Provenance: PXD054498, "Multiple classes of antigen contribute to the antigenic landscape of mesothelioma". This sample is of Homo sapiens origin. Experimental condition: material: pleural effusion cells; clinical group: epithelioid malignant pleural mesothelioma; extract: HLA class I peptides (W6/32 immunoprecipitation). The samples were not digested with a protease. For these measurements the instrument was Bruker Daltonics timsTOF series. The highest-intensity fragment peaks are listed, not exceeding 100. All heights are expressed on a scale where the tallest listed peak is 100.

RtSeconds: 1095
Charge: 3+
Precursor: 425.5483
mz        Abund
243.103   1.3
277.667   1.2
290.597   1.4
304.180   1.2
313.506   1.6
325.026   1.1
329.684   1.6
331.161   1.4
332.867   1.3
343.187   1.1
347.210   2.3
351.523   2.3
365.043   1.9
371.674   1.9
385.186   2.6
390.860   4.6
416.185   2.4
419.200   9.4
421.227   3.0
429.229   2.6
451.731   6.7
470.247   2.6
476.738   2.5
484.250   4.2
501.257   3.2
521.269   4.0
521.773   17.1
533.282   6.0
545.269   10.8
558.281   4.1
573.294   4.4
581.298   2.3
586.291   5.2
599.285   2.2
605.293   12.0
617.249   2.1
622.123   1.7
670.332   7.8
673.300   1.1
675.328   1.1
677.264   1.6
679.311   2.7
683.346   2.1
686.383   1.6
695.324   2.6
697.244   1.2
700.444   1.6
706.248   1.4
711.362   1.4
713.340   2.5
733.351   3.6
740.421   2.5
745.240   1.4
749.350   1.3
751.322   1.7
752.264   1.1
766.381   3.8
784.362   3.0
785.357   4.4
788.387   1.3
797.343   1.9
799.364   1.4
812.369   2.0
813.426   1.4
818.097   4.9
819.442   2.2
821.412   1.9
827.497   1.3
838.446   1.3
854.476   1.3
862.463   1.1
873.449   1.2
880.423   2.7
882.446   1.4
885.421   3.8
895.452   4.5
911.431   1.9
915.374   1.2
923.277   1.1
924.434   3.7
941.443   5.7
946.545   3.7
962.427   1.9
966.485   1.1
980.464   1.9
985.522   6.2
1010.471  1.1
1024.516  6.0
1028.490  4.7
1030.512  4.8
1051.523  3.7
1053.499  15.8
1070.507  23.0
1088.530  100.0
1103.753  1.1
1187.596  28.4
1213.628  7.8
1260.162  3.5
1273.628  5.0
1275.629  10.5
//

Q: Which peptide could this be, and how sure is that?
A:
1. SVFRDHRATW - 99%

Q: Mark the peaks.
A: 533.282 y4 | 670.332 y5 | 785.357 y6 | 941.443 y7 | 1088.530 y8 | 1187.596 y9 | 605.293 b5 | 371.674 b6^2 | 1070.507 b9 | 924.434 y7-NH3 | 880.423 b7-H2O | 476.738 b8-NH3^2 | 1053.499 b9-NH3 | 419.200 FRD internal

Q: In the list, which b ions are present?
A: b5, b6 and b9.